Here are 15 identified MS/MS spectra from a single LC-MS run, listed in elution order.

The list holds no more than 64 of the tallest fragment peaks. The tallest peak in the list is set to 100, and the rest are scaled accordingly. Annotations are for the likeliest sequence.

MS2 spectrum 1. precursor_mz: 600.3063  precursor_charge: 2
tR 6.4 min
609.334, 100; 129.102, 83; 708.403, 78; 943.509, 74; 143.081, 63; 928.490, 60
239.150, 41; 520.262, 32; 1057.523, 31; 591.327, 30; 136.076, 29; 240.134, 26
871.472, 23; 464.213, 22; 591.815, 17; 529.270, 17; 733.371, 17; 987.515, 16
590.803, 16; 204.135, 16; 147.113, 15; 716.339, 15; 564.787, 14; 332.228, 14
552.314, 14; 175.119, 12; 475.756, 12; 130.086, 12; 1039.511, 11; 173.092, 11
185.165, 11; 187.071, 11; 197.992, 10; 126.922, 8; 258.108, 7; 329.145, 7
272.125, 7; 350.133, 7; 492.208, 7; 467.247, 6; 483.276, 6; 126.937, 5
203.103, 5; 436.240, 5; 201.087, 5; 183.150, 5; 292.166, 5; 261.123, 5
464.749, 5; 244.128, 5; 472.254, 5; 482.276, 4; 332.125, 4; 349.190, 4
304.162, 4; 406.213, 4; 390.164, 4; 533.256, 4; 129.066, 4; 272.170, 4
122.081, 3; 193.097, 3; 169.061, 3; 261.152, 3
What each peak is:
129.102	y1-H2O
130.086	y1-NH3
136.076	imm Y
143.081	b2
147.113	y1
169.061	internal EG-H2O
173.092	internal AE-CO
187.071	internal EG
201.087	internal AE
204.135	y2
244.128	a3
258.108	internal AEG
272.125	b3
292.166	internal YK
329.145	b4
332.125	internal EGY-H2O
332.228	y3
349.190	internal GYK
350.133	internal EGY
436.240	y8++
464.213	a5
464.749	y9++
492.208	b5
520.262	y10-H2O++
529.270	y10++
552.314	y5
564.787	y11++
609.334	y6
708.403	y7
871.472	y8
928.490	y9
1039.511	y10-H2O
1057.523	y10
Matches:
1. AAEGYVGGYKGK [confident, 99%]
Modified residues: none; Chemical formula: C54H82N14O17; Cleavages seen: 10 of 11

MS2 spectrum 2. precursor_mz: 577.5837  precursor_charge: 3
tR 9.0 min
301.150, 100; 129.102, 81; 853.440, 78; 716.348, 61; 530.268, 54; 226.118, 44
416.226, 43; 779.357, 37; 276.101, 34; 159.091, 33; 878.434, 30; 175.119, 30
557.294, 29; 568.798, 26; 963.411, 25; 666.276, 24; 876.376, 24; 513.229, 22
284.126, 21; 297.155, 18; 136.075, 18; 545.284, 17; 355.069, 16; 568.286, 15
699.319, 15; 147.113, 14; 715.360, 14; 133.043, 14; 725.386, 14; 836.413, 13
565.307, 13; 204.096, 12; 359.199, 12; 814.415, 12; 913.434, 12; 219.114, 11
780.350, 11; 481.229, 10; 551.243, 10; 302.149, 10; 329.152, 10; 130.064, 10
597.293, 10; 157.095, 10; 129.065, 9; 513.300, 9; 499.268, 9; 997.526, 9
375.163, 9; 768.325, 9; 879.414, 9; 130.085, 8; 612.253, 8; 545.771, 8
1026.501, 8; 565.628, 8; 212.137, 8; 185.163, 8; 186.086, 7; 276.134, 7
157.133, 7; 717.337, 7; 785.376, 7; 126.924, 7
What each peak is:
133.043	imm C(cam)
136.075	imm Y
159.091	imm W
175.119	y1
276.134	b2
359.199	y3
416.226	y4
530.268	y5
699.319	y6-NH3
716.348	y6
768.325	b7
876.376	y7
963.411	y8
Matches:
1. M[+15.9949]KYSGGQSC[+57.0215]WNGPSR [confident, 99%]
Modified residues: oxidation on M1 and carbamidomethylation on C9; Chemical formula: C71H107N23O24S2; Cleavages seen: 8 of 14

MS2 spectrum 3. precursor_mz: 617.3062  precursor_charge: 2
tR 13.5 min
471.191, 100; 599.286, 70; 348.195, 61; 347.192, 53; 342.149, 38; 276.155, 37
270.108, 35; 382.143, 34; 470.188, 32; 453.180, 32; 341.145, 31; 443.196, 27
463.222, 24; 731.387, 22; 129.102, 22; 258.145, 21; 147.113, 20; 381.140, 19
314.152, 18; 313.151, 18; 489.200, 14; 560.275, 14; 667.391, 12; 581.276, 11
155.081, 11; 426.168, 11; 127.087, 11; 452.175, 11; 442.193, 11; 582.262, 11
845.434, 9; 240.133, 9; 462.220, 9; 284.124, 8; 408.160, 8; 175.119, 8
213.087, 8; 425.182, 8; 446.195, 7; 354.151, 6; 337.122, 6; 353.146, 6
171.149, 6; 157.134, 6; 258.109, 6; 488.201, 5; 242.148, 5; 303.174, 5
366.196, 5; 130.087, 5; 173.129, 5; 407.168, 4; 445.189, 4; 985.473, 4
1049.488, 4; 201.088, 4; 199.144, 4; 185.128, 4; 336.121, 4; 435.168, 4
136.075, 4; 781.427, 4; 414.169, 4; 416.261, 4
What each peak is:
157.134	a2
175.119	y1
185.128	b2
242.148	b3
303.174	y2
366.196	y6++
416.261	y3
667.391	y6-CH4SO
731.387	y6
781.427	y7-CH4SO
845.434	y7
1049.488	y9
Matches:
1. LAGM[+15.9949]NPM[+15.9949]AIQR [fairly confident, 90%]
Modified residues: oxidation on M4 and oxidation on M7; Chemical formula: C50H88N16O16S2; Cleavages seen: 7 of 10

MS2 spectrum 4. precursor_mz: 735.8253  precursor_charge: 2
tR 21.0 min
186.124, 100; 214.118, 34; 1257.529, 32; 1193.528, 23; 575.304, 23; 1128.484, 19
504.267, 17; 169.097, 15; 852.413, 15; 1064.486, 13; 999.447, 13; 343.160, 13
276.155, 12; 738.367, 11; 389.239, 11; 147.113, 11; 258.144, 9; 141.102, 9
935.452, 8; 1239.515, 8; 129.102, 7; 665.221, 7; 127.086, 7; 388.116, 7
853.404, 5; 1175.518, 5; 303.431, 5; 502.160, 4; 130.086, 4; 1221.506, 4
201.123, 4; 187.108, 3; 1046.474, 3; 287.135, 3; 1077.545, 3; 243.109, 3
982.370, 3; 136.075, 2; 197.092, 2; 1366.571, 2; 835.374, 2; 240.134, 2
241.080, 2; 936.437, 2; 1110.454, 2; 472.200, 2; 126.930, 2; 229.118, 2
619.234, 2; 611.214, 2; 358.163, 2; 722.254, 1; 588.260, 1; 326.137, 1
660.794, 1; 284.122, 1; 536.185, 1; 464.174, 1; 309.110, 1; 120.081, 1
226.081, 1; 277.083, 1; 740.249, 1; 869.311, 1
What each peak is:
129.102	y1-H2O
130.086	y1-NH3
136.075	imm Y
147.113	y1
186.124	a2
197.092	b2-NH3
201.123	internal VE-CO
214.118	b2
229.118	internal VE
258.144	y2-H2O
276.155	y2
277.083	internal EM[+15.9949]
326.137	b3-NH3
343.160	b3
358.163	internal VEE
389.239	y3
464.174	internal NYAD
472.200	b4
504.267	y4
575.304	y5
619.234	b5
738.367	y6
835.374	y7-NH3
852.413	y7
935.452	y8-CH4SO
999.447	y8
1064.486	y9-CH4SO
1128.484	y9
1193.528	y10-CH4SO
1239.515	y10-H2O
1257.529	y10
Matches:
1. NVEEM[+15.9949]NYADIEK [confident, 99%]
Modified residues: oxidation on M5; Chemical formula: C61H95N15O25S; Cleavages seen: 10 of 11

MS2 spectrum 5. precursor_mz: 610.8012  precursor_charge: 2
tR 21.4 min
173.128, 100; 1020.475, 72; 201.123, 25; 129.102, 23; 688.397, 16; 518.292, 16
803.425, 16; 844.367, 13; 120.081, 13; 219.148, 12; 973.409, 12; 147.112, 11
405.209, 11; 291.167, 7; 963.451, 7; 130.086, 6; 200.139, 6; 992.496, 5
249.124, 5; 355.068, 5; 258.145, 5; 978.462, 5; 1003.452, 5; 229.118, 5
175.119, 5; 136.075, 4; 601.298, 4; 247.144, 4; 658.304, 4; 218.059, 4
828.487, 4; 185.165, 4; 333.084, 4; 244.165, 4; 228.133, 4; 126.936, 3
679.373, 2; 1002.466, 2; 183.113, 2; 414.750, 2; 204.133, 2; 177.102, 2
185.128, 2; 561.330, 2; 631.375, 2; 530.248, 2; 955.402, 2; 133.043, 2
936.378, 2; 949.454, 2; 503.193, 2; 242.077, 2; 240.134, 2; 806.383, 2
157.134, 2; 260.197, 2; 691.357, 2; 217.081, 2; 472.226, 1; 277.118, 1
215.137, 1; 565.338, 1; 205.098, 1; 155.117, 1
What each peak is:
129.102	y1-H2O
130.086	y1-NH3
133.043	imm C(cam)
147.112	y1
173.128	a2
183.113	b2-H2O
200.139	internal LN-CO
201.123	b2
204.133	y2
218.059	internal GC[+57.0215]
228.133	internal LN
240.134	b3-H2O
258.145	b3
291.167	y3
333.084	internal GC[+57.0215]D
405.209	y4
518.292	y5
631.375	y6
688.397	y7
803.425	y8
963.451	y9
1002.466	y10-H2O
1003.452	y10-NH3
1020.475	y10
Matches:
1. TVGC[+57.0215]DGILNSGK [confident, 99%]
Modified residues: carbamidomethylation on C4; Chemical formula: C49H85N15O19S; Cleavages seen: 10 of 11

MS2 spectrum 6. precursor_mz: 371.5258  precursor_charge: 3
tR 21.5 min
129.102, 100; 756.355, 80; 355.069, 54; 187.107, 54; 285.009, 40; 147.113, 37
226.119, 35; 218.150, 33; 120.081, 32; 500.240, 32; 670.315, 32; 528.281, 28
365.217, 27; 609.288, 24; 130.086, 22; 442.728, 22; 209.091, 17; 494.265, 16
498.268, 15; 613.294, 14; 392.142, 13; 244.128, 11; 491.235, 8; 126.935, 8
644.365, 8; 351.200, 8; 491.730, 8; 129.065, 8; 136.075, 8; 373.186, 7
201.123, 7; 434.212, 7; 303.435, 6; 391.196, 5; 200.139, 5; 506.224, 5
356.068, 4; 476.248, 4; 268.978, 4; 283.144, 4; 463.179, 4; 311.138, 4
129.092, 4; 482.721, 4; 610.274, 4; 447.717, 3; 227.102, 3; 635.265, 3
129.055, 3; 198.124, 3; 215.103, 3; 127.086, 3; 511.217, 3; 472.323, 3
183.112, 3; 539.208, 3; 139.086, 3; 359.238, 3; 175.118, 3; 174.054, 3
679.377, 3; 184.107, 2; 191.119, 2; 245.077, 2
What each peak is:
120.081	imm F
129.102	y1-H2O
130.086	y1-NH3
147.113	y1
183.112	y3++
200.139	y2-H2O
201.123	a2
218.150	y2
244.128	b4-NH3++
245.077	internal DE
365.217	y3
391.196	internal DKF
392.142	internal FDE
434.212	y7-NH3++
442.728	y7++
463.179	internal DEFA
476.248	y4-H2O
491.235	y8-H2O++
491.730	y8-NH3++
494.265	y4
500.240	y8++
506.224	internal DKFD
609.288	y5
756.355	y6
Matches:
1. IDKFDEFAK [confident, 99%]
Modified residues: none; Chemical formula: C52H77N11O16; Cleavages seen: 8 of 8

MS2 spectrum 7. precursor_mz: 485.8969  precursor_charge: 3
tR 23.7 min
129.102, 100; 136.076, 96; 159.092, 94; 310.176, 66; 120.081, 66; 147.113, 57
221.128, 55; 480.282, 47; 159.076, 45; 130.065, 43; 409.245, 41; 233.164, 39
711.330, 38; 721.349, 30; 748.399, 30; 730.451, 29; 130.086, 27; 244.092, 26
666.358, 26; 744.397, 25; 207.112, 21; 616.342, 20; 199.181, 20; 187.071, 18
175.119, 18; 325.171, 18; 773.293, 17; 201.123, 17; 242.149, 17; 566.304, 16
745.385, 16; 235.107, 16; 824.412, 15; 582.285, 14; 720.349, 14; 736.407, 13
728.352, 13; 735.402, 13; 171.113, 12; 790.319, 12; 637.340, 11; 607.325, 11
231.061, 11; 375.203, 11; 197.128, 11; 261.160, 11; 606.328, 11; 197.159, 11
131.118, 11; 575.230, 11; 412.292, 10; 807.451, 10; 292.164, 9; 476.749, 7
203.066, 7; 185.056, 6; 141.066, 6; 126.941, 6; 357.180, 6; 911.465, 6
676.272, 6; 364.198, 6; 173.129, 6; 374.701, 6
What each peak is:
129.102	y1-H2O
130.086	y1-NH3
136.076	imm Y
147.113	y1
159.092	imm W
203.066	a2
231.061	b2
292.164	y2-H2O
310.176	y2
325.171	y5-NH3++
409.245	y3
480.282	y4
575.230	b5
666.358	y5
676.272	b6
773.293	b7-NH3
790.319	b7
Matches:
1. DDKSETNWAVYK [confident, 99%]
Modified residues: none; Chemical formula: C64H94N16O23; Cleavages seen: 8 of 11

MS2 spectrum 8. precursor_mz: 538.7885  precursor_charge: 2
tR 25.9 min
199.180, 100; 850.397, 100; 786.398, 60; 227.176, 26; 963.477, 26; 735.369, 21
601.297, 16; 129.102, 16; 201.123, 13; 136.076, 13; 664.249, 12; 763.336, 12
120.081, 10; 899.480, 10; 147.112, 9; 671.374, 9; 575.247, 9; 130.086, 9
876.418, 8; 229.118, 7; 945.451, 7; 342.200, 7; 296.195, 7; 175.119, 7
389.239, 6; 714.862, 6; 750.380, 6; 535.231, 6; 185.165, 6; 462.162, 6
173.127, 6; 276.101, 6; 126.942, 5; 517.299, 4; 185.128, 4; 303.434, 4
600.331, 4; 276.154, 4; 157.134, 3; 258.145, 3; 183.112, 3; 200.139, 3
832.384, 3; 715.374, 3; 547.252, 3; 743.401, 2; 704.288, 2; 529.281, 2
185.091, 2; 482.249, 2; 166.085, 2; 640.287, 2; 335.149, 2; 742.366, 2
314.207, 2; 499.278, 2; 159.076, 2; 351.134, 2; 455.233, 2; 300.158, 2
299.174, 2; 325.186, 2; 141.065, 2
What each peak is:
129.102	y1-H2O
130.086	y1-NH3
147.112	y1
199.180	a2
201.123	internal LD-CO
227.176	b2
229.118	internal LD
258.145	y2-H2O
276.101	internal M[+15.9949]Q
276.154	y2
314.207	a3
342.200	b3
389.239	y3
462.162	internal DAM[+15.9949]Q
482.249	y8++
499.278	y4-H2O
517.299	y4
600.331	y5-CH4SO
671.374	y6-CH4SO
735.369	y6
786.398	y7-CH4SO
832.384	y7-H2O
850.397	y7
899.480	y8-CH4SO
963.477	y8
Matches:
1. LLDAM[+15.9949]QLEK [confident, 99%]
Modified residues: oxidation on M5; Chemical formula: C46H81N11O16S; Cleavages seen: 7 of 8

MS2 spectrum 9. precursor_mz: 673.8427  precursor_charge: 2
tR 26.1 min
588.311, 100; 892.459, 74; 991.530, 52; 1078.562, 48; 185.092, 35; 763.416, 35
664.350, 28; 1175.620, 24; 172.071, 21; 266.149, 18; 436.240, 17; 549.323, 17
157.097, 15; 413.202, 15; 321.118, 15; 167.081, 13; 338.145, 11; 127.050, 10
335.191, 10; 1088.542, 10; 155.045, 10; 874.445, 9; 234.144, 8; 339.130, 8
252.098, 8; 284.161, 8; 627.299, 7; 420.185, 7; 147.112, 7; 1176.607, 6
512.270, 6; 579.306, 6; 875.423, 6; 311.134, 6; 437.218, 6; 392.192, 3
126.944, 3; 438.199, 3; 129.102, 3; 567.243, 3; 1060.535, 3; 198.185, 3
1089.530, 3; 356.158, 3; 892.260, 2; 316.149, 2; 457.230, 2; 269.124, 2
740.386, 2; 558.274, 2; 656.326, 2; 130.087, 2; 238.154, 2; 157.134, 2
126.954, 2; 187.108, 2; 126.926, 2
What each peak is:
129.102	y1-H2O
130.087	y1-NH3
147.112	y1
155.045	b2-NH3
157.097	internal PS-CO
167.081	internal PS-H2O
172.071	b2
185.092	internal PS
187.108	internal SV
234.144	y2
252.098	b3-NH3
266.149	internal PSV-H2O
269.124	b3
284.161	internal PSV
316.149	internal SVE
335.191	y3
338.145	b4-H2O
339.130	b4-NH3
356.158	b4
413.202	internal PSVE
436.240	y4
437.218	b5-H2O
438.199	b5-NH3
457.230	internal EVDI
512.270	internal PSVEV
549.323	y5
567.243	b6-NH3
579.306	y11-H2O++
588.311	y11++
627.299	internal PSVEVD
664.350	y6
763.416	y7
874.445	y8-H2O
892.459	y8
991.530	y9
1078.562	y10
1175.620	y11
Matches:
1. GNPSVEVDITTSK [confident, 99%]
Modified residues: none; Chemical formula: C56H95N15O23; Cleavages seen: 11 of 12

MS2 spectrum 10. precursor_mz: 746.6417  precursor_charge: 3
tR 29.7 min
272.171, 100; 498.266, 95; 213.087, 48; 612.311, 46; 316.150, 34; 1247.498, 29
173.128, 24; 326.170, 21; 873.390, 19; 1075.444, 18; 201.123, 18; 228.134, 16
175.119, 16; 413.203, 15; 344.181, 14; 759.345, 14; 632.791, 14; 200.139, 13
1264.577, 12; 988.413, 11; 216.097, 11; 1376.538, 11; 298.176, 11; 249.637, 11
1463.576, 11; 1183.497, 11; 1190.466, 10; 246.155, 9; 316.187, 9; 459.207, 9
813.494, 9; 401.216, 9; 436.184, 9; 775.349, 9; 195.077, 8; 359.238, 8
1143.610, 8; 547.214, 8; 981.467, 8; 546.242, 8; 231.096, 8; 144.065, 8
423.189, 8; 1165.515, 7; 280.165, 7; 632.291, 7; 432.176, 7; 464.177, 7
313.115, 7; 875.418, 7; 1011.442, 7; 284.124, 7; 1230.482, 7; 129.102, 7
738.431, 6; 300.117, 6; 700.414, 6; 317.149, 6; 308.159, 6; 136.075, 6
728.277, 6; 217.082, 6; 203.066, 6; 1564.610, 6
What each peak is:
144.065	b1
173.128	internal SL-CO
175.119	y1
201.123	internal SL
203.066	internal DS
213.087	b2-H2O
216.097	internal SQ
217.082	internal SE
231.096	b2
249.637	y4++
272.171	y2
316.150	internal SLD
316.187	a3
326.170	b3-H2O
344.181	b3
401.216	y3
459.207	b4
498.266	y4
546.242	b5
612.311	y5
759.345	y6
775.349	b7
873.390	y7
988.413	y8
1011.442	y9-CH4SO
1075.444	y9
1183.497	y11-CH4SO
1190.466	y10
1230.482	y11-NH3
1247.498	y11
1376.538	y12
1463.576	y13
1564.610	y14
Matches:
1. [+42.0106]-TSLDSQTSEGDSDNM[+15.9949]NPEPR [confident, 99%]
Modified residues: acetylation on the N-terminus and oxidation on M15; Chemical formula: C86H136N26O42S; Cleavages seen: 19 of 19

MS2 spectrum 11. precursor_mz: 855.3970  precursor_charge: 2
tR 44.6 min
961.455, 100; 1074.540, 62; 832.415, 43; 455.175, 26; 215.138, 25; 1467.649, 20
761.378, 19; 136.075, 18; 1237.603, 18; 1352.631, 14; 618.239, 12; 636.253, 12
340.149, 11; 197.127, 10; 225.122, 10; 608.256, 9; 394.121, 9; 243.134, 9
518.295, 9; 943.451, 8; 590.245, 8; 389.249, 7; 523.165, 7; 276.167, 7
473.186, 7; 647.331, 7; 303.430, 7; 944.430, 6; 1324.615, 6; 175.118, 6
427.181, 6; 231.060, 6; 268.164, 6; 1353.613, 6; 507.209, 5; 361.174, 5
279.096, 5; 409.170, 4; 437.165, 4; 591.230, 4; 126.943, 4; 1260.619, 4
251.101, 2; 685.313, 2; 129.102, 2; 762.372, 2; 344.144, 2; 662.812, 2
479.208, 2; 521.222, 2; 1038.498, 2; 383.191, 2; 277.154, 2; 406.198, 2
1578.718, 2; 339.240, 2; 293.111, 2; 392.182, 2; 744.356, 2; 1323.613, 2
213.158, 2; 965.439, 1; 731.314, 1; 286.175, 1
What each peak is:
136.075	imm Y
175.118	y1
215.138	a2
225.122	b2-H2O
231.060	internal DD
243.134	b2
251.101	internal DY-CO
276.167	y2
277.154	internal YI
279.096	internal DY
340.149	b3-H2O
344.144	internal LDD
389.249	y3
392.182	internal DYI
394.121	internal DDY
406.198	internal YIE
455.175	b4-H2O
473.186	b4
507.209	internal LDDY
518.295	y4
521.222	internal DYIE
608.256	a5
618.239	b5-H2O
636.253	b5
647.331	y5
744.356	y6-NH3
761.378	y6
832.415	y7
943.451	y8-H2O
944.430	y8-NH3
961.455	y8
1074.540	y9
1237.603	y10
1352.631	y11
1467.649	y12
Matches:
1. ELDDYIEANEELTR [confident, 99%]
Modified residues: none; Chemical formula: C72H112N18O30; Cleavages seen: 12 of 13

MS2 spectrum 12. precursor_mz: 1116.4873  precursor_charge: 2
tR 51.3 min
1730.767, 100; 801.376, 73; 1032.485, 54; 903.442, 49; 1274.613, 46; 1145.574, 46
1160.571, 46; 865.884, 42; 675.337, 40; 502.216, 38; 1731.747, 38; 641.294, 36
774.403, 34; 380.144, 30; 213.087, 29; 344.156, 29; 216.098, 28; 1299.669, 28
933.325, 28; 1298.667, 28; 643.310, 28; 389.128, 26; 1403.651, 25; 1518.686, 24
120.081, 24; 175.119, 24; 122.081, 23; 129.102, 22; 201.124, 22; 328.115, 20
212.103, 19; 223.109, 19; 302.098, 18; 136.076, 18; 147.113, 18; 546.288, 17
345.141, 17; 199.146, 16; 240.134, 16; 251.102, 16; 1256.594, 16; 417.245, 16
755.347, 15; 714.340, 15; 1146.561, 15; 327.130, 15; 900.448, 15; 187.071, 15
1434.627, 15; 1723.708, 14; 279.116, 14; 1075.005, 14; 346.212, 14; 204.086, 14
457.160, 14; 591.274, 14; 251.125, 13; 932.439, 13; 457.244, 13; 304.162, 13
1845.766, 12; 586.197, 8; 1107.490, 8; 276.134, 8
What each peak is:
175.119	y1
187.071	internal GE
201.124	b2
213.087	internal DP
240.134	b3-H2O
302.098	internal GED
304.162	y2
328.115	internal DPD
389.128	internal SGED
417.245	y3
457.160	internal EDPD
502.216	b5
546.288	y4
586.197	internal PDDEE
675.337	y5
774.403	y6
865.884	y14++
903.442	y7
1032.485	y8
1107.490	precursor-H2O++
1145.574	y9
1256.594	y10-H2O
1274.613	y10
1403.651	y11
1518.686	y12
1730.767	y14
1845.766	y15
Matches:
1. LSGEDPDDEELEEVEELER [confident, 99%]
Modified residues: none; Chemical formula: C91H142N22O43; Cleavages seen: 15 of 18

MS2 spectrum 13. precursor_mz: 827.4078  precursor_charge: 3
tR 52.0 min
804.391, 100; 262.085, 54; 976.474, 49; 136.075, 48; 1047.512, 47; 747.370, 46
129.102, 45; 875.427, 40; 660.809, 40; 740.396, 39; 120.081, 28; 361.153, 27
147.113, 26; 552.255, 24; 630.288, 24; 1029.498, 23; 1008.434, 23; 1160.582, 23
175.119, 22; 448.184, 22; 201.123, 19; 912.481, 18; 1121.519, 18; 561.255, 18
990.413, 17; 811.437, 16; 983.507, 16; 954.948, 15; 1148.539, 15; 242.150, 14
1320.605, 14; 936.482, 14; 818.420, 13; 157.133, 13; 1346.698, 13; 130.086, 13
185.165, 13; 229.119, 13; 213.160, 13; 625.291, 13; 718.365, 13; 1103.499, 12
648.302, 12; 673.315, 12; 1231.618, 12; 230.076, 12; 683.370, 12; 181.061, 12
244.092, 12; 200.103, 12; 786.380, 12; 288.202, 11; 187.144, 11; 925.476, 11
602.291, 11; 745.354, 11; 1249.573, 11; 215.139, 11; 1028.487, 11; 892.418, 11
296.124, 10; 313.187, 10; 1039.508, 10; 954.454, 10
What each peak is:
129.102	y1-H2O
130.086	y1-NH3
147.113	y1
187.144	internal TI-CO
200.103	internal QA
201.123	internal SI
215.139	internal TI
242.150	internal IQ
262.085	b2
313.187	internal IQA
361.153	b3
448.184	b4
630.288	b6-H2O
648.302	b6
683.370	y6-CH4SO
740.396	y7-CH4SO
747.370	y6
786.380	y7-H2O
804.391	y7
875.427	y8
912.481	y9-CH4SO
976.474	y9
983.507	y10-CH4SO
990.413	b10-H2O
1008.434	b10
1029.498	y10-H2O
1047.512	y10
1103.499	b11-H2O
1121.519	b11
1249.573	b12
1320.605	b13
Matches:
1. NM[+15.9949]VSSIGSDTIQAIATAGPEM[+15.9949]QVK [confident, 99%]
Modified residues: oxidation on M2 and oxidation on M21; Chemical formula: C102H174N28O39S2; Cleavages seen: 14 of 23

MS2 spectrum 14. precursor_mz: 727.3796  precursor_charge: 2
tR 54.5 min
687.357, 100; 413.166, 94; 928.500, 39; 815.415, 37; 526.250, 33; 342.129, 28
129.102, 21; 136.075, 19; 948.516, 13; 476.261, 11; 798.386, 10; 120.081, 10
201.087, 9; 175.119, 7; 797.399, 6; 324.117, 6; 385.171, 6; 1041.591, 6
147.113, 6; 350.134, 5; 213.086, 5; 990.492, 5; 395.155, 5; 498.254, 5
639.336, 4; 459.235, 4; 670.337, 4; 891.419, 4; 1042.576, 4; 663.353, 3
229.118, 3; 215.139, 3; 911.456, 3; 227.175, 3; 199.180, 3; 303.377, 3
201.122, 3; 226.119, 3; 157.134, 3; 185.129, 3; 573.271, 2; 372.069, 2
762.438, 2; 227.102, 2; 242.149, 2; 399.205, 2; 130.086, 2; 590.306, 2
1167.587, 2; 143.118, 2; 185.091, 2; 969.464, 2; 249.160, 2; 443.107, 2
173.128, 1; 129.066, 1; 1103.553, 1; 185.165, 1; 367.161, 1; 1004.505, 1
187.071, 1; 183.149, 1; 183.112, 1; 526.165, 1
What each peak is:
120.081	imm F
157.134	internal AL-CO
175.119	y1
185.091	a2
185.129	internal AL
199.180	internal LL-CO
201.087	internal EA
213.086	b2
226.119	internal QP
227.175	internal LL
242.149	internal LQ
324.117	b3-H2O
342.129	b3
385.171	a4
395.155	b4-H2O
413.166	b4
459.235	y4-NH3
476.261	y4
498.254	a5
526.250	b5
590.306	y5
639.336	b6
687.357	y6
798.386	y7-NH3
815.415	y7
928.500	y8
1041.591	y9
Matches:
1. [-17.0265]-QTEALLQPNPGFR [fairly confident, 90%]
Modified residues: cyclisation to pyroglutamate on the N-terminus; Chemical formula: C65H100N18O20; Cleavages seen: 9 of 12

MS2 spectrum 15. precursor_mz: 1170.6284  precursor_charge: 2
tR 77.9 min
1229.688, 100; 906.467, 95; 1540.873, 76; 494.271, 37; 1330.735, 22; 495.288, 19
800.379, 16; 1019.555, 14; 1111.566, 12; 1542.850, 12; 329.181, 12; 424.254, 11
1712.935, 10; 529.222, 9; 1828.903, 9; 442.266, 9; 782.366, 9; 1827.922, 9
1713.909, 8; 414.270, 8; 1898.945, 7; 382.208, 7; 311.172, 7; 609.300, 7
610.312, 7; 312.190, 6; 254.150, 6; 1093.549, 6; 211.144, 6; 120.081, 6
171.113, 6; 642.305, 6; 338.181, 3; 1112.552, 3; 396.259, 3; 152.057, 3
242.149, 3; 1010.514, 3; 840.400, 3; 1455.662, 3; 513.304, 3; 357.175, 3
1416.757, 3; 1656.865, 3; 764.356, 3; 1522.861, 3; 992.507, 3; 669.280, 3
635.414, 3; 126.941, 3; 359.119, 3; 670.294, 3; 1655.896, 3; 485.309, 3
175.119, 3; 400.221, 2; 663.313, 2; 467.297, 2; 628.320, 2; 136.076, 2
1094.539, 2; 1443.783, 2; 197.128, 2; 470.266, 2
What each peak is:
136.076	imm Y
171.113	internal IG
175.119	y1
211.144	internal PL
242.149	internal GLA
254.150	b3-H2O
311.172	b4-H2O
312.190	internal PLT
329.181	b4
338.181	y2
357.175	internal GLAD
359.119	internal ADGD
414.270	a5
424.254	b5-H2O
442.266	b5
485.309	a6
494.271	y4
495.288	b6-H2O
513.304	b6
609.300	y5
610.312	b7-H2O
635.414	internal PLTPLL
782.366	b9-H2O
800.379	b9
906.467	y8
992.507	b11-H2O
1010.514	b11
1019.555	y9
1093.549	b12-H2O
1111.566	b12
1229.688	y11
1330.735	y12
1416.757	b15-H2O
1522.861	y14-H2O
1540.873	y14
1655.896	y15
1712.935	y16
Matches:
1. GTIGLADGDPLTPLLPSIDGVYR [confident, 98%]
Modified residues: none; Chemical formula: C105H170N26O34; Cleavages seen: 14 of 22

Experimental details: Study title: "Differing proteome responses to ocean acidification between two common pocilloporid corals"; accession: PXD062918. Sample origin: Stylophora pistillata. The sample: material: whole body tissue; treatment: seawater pCO2 ~940 ppm; time: 62 days; medium: seawater at 28 C; method: Q Exactive HF, label-free. Protein cleavage by trypsin. Fragmented by HCD.